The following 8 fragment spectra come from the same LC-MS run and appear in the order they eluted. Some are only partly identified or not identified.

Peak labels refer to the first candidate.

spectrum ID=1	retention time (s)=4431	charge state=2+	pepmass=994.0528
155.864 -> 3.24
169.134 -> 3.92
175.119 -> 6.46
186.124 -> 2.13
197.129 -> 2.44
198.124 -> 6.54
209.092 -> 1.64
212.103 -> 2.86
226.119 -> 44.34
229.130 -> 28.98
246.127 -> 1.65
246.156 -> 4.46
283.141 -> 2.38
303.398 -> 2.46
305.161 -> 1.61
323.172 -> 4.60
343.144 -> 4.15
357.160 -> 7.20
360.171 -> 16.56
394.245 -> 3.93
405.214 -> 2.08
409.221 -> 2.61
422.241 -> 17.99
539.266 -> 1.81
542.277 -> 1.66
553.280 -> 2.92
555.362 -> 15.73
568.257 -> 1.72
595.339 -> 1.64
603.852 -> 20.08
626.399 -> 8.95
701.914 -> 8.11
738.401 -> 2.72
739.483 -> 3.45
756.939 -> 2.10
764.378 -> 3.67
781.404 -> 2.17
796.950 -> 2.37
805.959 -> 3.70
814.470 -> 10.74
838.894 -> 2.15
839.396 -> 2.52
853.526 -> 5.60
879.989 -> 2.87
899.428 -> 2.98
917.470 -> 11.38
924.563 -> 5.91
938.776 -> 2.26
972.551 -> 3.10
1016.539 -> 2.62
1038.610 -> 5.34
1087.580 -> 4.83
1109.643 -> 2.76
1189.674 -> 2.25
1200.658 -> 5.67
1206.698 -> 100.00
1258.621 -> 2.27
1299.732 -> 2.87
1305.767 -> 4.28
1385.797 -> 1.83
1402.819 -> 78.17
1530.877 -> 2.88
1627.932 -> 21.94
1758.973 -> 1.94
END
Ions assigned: 175.119 y1 +R, 246.156 y2 +A, 555.362 y5 +PLV, 626.399 y6 +A, 739.483 y7 +L, 853.526 y8 +N, 924.563 y9 +A, 1038.610 y10 +N, 1109.643 y11 +A, 1206.698 y12 +P, 603.852 y12 2+, 1305.767 y13 +V, 1402.819 y14 +P, 701.914 y14 2+, 1530.877 y15 +Q, 1627.932 y16 +P, 814.470 y16 2+, 1758.973 y17 +M, 879.989 y17 2+, 229.130 b2 +GK[Carbamyl], 360.171 b3 +M, 781.404 b7, 1189.674 y12-NH3, 595.339 y12-NH3 2+, 1385.797 y14-NH3, 805.959 y16-NH3 2+, 212.103 b2-NH3, 343.144 b3-NH3, 568.257 b5-NH3, 764.378 b7-NH3, 169.134 int PV-CO, 197.129 int PV, 198.124 int PQ-CO, 226.119 int PQ, 283.141 int PAN, 323.172 int PQP, 357.160 int MPQ, 422.241 int PQPV
ID: GK[Carbamyl]MPQPVPANANLAPLVAR
Chance of being right: 85%
Elemental formula: C87H147N27O24S
Share of listed intensity explained: 86%
Source protein: Large ribosomal subunit protein uL1 (rpl1, Q6M0L0)

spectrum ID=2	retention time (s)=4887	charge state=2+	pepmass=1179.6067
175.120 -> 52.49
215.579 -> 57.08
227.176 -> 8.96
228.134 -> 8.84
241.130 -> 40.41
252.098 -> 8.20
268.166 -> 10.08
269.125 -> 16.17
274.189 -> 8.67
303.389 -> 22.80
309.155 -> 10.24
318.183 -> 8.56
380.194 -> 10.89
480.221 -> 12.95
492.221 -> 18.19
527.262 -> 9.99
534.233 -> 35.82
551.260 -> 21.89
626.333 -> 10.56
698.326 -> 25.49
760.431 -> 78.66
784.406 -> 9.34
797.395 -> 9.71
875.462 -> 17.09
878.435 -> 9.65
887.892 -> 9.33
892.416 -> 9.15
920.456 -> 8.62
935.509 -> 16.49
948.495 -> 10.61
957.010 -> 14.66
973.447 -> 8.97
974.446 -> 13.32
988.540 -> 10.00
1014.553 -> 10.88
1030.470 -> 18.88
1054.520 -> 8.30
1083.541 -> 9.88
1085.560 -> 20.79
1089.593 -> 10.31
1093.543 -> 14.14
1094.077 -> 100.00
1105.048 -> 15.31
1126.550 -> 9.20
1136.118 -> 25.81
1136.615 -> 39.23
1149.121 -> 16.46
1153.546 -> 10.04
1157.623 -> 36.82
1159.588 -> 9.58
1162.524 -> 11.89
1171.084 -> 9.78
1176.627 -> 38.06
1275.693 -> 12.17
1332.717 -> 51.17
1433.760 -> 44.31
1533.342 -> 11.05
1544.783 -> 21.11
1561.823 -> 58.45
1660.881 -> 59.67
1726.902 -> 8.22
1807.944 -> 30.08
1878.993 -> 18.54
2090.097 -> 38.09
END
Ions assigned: 175.120 y1 +R, 274.189 y2 +V, 760.431 y7, 875.462 y8 +D, 988.540 y9 +I, 1089.593 y10 +T, 1176.627 y11 +S, 1275.693 y12 +V, 1332.717 y13 +G, 1433.760 y14 +T, 1561.823 y15 +Q, 1660.881 y16 +V, 1807.944 y17 +F, 1878.993 y18 +A, 2090.097 y20 +PN, 1094.077 y21 2+ +P, 269.125 b2 +[Carbamidomethyl]-NP, 480.221 b4 +PN, 551.260 b5 +A, 698.326 b6 +F, 797.395 b7 +V, 1159.588 y11-NH3, 1544.783 y15-NH3, 1085.560 y21-NH3 2+, 252.098 b2-NH3, 534.233 b5-NH3, 241.130 a2, 1171.084 precursor-NH3 2+, 228.134 int VQ, 309.155 int PPN, 318.183 int AFV, 380.194 int PPNA, 527.262 int PPNAF, 626.333 int PPNAFV
ID: [Carbamidomethyl]-NPPNAFVQTGVSTIDGTNTLVR
Chance of being right: 75%

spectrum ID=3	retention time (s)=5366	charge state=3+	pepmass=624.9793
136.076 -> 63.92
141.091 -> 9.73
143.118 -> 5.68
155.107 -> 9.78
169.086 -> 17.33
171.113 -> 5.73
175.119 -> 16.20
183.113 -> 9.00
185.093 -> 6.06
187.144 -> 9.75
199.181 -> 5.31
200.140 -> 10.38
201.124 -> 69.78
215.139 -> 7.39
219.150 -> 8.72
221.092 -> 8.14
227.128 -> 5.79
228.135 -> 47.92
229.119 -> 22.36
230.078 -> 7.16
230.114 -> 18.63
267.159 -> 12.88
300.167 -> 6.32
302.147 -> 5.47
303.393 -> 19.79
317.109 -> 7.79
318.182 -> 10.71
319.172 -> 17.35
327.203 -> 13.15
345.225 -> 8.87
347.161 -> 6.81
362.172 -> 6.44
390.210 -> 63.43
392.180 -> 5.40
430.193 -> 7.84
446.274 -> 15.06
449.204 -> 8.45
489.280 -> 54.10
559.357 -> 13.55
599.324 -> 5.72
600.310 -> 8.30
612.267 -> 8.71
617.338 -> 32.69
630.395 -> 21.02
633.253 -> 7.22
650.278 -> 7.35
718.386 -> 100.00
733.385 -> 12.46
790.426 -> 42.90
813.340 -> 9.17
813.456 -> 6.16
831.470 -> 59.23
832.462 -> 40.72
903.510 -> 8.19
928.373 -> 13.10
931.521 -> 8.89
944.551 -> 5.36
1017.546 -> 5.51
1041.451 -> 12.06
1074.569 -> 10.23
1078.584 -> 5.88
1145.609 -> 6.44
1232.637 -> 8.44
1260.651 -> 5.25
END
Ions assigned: 175.119 y1 +R, 319.172 y3 +SG, 390.210 y4 +A, 489.280 y5 +V, 617.338 y6 +Q, 718.386 y7 +T, 831.470 y8 +I, 944.551 y9 +I, 1260.651 y12 +SDN, 229.119 b2 +DL, 392.180 b3 +Y, 449.204 b4 +G, 612.267 b5 +Y, 928.373 b8 +SDN, 1041.451 b9 +I, 302.147 y3-NH3, 599.324 y6-H2O, 600.310 y6-NH3, 300.167 y6-H2O 2+, 813.456 y8-H2O, 201.124 a2, 143.118 int VA-CO, 171.113 int VA, 187.144 int IT-CO, 200.140 int NI-CO, 215.139 int IT, 221.092 int YG, 228.135 int NI, 230.078 int DN, 230.114 int TQ, 317.109 int SDN, 430.193 int SDNI, 136.076 imm(Y)
ID: DLYGYSDNIITQVASGR isolated at M+1
Chance of being right: 99%
Elemental formula: C81H126N22O29
Share of listed intensity explained: 66%

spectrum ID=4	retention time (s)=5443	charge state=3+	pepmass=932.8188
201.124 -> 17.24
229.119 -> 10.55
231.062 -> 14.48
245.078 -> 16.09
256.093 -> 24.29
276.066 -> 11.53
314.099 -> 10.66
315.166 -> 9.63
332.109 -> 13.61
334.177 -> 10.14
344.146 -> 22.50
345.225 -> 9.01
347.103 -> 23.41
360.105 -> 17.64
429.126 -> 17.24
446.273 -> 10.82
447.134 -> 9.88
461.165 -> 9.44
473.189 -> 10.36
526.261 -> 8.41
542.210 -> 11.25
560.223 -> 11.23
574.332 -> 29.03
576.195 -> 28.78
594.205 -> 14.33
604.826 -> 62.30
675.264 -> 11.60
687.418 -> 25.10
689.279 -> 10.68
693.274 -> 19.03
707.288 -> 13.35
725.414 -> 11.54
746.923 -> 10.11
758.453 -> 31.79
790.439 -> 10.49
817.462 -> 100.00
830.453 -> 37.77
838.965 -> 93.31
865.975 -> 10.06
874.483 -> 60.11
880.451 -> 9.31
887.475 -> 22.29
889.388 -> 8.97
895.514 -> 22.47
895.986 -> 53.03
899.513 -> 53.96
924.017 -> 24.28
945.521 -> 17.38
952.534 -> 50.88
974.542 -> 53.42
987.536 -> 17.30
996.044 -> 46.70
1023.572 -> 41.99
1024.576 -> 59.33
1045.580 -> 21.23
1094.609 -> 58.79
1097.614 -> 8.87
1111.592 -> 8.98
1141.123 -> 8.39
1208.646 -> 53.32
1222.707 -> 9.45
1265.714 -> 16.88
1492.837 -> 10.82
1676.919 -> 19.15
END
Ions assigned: 345.225 y3 +GIR, 446.273 y4 +T, 574.332 y6 +GA, 687.418 y7 +L, 758.453 y8 +A, 895.514 y9 +H, 952.534 y10 +G, 1023.572 y11 +A, 1094.609 y12 +A, 1265.714 y13 +K[Carbamyl], 1492.837 y16 +GGL, 746.923 y16 2+, 790.439 y17 2+ +S, 1676.919 y18 +P, 838.965 y18 2+, 895.986 y19 2+ +N, 945.521 y20 2+ +V, 996.044 y21 2+ +T, 1045.580 y22 2+ +V, 229.119 b2 +ID, 344.146 b3 +D, 473.189 b4 +E, 560.223 b5 +S, 707.288 b6 +F, 830.453 y18-NH3 2+, 887.475 y19-NH3 2+, 987.536 y21-NH3 2+, 542.210 b5-H2O, 689.279 b6-H2O, 889.388 b8-H2O, 201.124 a2, 231.062 int DD, 245.078 int DE, 314.099 int DES-H2O, 315.166 int TVN, 332.109 int DES, 334.177 int SFV, 360.105 int DDE, 447.134 int DDES
ID: IDDESFVTVNPSGGLK[Carbamyl]AAGHALGATGIR
Chance of being right: 85%
Elemental formula: C120H194N36O41
Share of listed intensity explained: 55%

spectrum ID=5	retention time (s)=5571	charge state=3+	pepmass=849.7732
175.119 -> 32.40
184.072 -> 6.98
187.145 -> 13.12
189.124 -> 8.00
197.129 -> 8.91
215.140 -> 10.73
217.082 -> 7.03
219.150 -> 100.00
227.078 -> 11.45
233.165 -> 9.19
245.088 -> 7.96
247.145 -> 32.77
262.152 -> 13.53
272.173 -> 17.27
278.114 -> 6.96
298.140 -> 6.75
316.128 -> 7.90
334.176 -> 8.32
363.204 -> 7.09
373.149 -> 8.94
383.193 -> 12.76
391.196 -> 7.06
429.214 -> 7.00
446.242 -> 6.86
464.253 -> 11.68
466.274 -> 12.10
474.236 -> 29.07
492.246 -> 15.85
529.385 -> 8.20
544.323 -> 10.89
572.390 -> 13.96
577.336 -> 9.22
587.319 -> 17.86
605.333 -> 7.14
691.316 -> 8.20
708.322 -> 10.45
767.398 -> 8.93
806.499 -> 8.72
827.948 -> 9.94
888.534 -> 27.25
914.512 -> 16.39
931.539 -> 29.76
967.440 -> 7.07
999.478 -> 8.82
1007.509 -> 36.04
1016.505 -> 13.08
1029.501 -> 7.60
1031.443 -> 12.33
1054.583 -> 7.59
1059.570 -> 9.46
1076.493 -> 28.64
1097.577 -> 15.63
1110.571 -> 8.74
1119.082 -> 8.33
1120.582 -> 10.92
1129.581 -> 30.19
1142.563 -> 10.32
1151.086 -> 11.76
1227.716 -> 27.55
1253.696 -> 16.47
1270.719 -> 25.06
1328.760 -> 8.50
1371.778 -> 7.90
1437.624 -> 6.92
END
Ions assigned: 175.119 y1 +R, 572.390 y4 +LIK[Carbamyl], 931.539 y7 +PFD, 466.274 y7 2+, 1270.719 y10 +PEI, 1371.778 y11 +T, 1007.509 y17 2+, 1151.086 y20 2+ +SSL, 247.145 b2 +FV, 334.176 b3 +S, 914.512 y7-NH3, 1253.696 y10-NH3, 1119.082 y20-CH4SO 2+, 1142.563 y20-NH3 2+, 219.150 a2
ID: FVSSLDAM[Oxidation]TAHTPEIPFDLIK[Carbamyl]R
Chance of being right: 40%

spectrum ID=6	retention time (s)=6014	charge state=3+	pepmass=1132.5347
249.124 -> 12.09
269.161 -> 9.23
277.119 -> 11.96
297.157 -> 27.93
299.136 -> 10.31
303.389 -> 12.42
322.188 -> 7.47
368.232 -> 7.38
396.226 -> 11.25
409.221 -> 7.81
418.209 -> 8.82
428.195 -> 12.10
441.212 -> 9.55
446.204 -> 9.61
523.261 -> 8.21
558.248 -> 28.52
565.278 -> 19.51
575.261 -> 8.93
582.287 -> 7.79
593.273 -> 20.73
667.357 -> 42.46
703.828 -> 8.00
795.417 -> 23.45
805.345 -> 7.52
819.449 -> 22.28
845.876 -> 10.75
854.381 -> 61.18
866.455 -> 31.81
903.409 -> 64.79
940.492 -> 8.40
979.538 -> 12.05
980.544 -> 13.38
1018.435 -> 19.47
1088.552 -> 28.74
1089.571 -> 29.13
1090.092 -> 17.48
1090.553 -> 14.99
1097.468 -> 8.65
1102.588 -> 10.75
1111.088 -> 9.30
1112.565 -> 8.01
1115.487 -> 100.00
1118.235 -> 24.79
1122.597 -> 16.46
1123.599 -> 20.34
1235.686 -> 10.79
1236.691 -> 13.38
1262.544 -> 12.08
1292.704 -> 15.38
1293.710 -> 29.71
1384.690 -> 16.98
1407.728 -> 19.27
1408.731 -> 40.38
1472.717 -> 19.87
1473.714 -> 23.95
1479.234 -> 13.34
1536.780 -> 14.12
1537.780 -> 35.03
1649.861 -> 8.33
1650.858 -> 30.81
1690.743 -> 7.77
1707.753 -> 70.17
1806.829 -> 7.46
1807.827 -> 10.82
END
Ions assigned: 322.188 y2 +FR, 409.221 y3 +S, 523.261 y4 +N, 903.409 y8, 277.119 b2 +EF, 249.124 a2
ID: EFLDE[Carboxy]C[Carbamidomethyl]IKNNVAIVPGGSFFPNGGHENSFR
Chance of being right: 15%
Other contenders: EFLDE[Carboxy]C[Carbamidomethyl]LKNNVAIVPGGSFFPNGGHENSFR (confidence 15%)
I/L variants: identical fragment masses.

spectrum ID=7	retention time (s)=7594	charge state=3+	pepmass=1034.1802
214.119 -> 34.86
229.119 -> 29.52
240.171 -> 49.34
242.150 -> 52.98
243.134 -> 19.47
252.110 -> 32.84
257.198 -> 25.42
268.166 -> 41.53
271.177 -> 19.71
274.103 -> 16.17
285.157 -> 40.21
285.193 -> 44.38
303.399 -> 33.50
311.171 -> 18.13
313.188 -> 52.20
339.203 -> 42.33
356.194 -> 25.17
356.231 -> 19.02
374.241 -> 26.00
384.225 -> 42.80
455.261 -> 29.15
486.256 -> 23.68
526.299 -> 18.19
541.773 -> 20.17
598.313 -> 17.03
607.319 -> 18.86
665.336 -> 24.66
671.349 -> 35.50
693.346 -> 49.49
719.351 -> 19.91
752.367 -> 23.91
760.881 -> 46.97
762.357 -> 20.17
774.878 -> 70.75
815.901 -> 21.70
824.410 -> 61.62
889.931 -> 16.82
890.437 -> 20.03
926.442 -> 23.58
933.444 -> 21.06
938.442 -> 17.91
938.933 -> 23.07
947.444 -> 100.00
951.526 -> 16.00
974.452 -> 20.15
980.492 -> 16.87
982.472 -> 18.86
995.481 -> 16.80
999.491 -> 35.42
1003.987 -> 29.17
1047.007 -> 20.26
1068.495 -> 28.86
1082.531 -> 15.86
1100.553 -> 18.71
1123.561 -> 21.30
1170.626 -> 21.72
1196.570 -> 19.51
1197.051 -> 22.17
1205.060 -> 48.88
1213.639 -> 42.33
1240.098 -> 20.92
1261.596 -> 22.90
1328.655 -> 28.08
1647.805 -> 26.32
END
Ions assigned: -
ID: none found

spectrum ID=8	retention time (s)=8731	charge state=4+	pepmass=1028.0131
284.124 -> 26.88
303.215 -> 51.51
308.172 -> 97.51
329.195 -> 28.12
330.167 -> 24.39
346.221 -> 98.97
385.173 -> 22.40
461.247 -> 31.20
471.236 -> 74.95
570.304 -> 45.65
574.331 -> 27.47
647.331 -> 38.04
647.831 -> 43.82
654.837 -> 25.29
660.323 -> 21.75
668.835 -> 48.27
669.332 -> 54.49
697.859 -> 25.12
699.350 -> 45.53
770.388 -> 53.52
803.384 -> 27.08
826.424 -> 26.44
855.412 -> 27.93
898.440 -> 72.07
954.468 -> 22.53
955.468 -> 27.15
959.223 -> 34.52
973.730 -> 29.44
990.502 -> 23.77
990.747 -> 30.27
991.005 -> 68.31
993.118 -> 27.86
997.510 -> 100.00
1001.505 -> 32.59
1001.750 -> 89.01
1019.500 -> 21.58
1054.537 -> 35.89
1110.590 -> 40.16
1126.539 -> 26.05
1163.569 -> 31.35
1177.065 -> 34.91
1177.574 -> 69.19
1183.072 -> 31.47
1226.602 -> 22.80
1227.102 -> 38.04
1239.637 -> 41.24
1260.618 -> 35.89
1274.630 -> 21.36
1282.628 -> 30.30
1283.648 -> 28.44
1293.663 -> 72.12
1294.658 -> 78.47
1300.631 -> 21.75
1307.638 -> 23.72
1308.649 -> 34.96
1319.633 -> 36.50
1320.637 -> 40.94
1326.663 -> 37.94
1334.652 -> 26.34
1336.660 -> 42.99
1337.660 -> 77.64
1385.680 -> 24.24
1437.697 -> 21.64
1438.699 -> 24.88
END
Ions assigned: -
ID: no confident match

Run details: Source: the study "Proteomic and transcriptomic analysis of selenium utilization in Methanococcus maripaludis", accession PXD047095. Source species: Methanococcus maripaludis. Cell pellets lysed in urea/thiourea, reduced with DTT, alkylated with iodoacetamide, trypsin digested, ZipTip C18 desalted; nanoLC on Acclaim PepMap C18 with label-free DDA on a Q Exactive HF via NanoMate. Experimental condition: strain: JJ (DSM 2067); genome: CP026606; material: cells; medium: McSe medium. Digestion: trypsin. Fragmentation mode: HCD.